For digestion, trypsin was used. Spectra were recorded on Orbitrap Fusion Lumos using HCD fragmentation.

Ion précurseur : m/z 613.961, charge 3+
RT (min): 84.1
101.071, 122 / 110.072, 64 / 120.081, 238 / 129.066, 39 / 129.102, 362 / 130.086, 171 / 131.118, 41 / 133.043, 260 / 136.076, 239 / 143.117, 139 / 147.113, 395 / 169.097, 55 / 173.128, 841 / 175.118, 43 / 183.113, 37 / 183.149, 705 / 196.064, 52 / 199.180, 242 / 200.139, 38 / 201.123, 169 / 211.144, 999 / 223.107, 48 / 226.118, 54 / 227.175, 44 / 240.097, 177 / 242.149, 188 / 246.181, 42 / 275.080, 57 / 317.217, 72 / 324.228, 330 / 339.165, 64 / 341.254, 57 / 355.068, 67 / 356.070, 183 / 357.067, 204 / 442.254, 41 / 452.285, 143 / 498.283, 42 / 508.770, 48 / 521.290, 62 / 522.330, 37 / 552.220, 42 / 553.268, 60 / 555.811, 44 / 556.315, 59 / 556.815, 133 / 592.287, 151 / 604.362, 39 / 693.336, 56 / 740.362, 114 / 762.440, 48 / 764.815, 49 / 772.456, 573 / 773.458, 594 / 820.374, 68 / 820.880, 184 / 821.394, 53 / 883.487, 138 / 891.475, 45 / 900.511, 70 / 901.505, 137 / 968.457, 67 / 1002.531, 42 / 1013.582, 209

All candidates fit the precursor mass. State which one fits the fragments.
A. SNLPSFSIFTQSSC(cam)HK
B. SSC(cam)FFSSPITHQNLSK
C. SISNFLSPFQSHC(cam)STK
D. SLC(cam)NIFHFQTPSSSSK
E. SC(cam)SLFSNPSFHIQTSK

Which one? D, SLC(cam)NIFHFQTPSSSSK.

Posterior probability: 99%
Identified fragments: y1 (147.113); y6 (592.287); y7 (693.336); y8 (821.394); y9 (968.457); y10(2+) (553.268); y13(2+) (740.362); y14(2+) (820.374); b2 (201.123); y1-H2O (129.102); y1-NH3 (130.086); b2-H2O (183.113); a2 (173.128); Imm-Q (101.071); Imm-H (110.072); Imm-F (120.081); Imm-C(cam) (133.043)